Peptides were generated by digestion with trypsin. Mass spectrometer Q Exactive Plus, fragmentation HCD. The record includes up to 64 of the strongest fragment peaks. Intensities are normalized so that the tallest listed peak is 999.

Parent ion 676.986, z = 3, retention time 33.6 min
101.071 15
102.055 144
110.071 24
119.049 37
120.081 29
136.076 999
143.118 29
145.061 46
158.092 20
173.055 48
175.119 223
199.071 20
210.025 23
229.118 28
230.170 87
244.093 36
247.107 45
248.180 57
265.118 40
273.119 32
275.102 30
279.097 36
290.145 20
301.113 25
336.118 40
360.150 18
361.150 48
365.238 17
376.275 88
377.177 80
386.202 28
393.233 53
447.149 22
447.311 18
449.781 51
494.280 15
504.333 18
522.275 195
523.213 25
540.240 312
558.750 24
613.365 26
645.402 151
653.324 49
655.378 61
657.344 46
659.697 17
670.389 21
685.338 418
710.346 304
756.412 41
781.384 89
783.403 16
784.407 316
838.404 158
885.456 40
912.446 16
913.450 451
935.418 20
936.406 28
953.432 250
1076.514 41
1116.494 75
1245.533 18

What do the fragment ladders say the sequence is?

The precursor has m/z 676.986 and charge 3+, which gives a neutral mass of 2027.936 Da.

With water plus a proton (19.018) as the starting point, the y ladder from the C-terminus reads:
y1 175.119: +156.101 = R
y2 290.145: +115.026 = D
y3 377.177: +87.032 = S
y4 540.240: +163.063 = Y
y5 653.324: +113.084 = L/I
y6 710.346: +57.022 = G
y7 781.384: +71.038 = A
y8 838.404: +57.020 = G
y9 953.432: +115.028 = perhaps D
y10 1116.494: +163.062 = Y
y11 1245.533: +129.039 = E
How far from the last y ion to MH+? 783.41 = an unassigned stretch

The b series goes from the N-terminus, and its starting value is a proton (1.007):
b1 393.233: +392.226 = Y with the terminal +229.16
b2 522.275: +129.042 = E
b3 685.338: +163.063 = Y
b4 784.407: +99.069 = V
b5 913.450: +129.043 = E
b6 1076.514: +163.064 = Y

From these steps alone: (tmt)-YEYVEY<gap 115.028>GAGLYSDR. I and L are not distinguished.

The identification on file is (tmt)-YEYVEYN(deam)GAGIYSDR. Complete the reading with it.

115.028 = N(deam) (calculated 115.027)
Whole peptide: calculated 2027.932 Da, measured 2027.936.

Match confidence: 99%
Peak labels: [(102.055, "immonium E"), (136.076, "immonium Y"), (145.061, "int. N(deam)G-CO"), (158.092, "y1-NH3"), (173.055, "int. N(deam)G"), (175.119, "y1"), (229.118, "int. VE"), (230.170, "tag ion"), (244.093, "int. N(deam)GA"), (273.119, "y2-NH3"), (279.097, "int. YN(deam)"), (290.145, "y2"), (301.113, "int. N(deam)GAG"), (336.118, "int. YN(deam)G"), (360.150, "y3-NH3"), (365.238, "a1"), (377.177, "y3"), (393.233, "b1"), (494.280, "a2"), (522.275, "b2"), (523.213, "y4-NH3"), (540.240, "y4"), (558.750, "y10++"), (653.324, "y5"), (657.344, "a3"), (685.338, "b3"), (710.346, "y6"), (756.412, "a4"), (781.384, "y7"), (784.407, "b4"), (838.404, "y8"), (885.456, "a5"), (913.450, "b5"), (935.418, "y9-H2O"), (936.406, "y9-NH3"), (953.432, "y9"), (1076.514, "b6"), (1116.494, "y10"), (1245.533, "y11")]